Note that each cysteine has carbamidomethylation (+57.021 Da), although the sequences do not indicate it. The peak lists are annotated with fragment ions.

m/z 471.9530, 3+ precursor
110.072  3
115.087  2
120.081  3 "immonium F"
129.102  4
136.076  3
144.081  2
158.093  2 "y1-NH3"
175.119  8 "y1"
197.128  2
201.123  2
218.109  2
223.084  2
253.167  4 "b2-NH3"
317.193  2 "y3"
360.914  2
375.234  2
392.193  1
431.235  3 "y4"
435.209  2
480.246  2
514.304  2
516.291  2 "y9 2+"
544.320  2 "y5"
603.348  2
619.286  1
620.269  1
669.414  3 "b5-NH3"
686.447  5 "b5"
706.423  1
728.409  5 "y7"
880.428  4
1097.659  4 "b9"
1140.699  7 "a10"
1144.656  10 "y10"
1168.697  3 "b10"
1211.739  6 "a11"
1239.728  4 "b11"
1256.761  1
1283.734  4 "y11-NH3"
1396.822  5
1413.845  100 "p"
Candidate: LRLFRPSLNAAR 0.99
Modifications: none; Chemical formula: C63H108N22O15; Calculated monoisotopic mass: 1412.8365 Da; Precursor error: +0.5 ppm; Matched intensity: 79%; Neutral mass: 1412.837 Da; Residues whose order the peaks leave open: L1-R2, F4-R5, P6-S7

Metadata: Species: Verticillium dahliae JR2. Sample conditions: strain: JR2; material: mycelium; medium: simulated xylem medium; time: 2 days; extract: GFP pull-down eluate. The peptides result from digestion with trypsin. Data were collected on Q Exactive HF. The software merged each recognised isotope cluster into one peak at charge 1.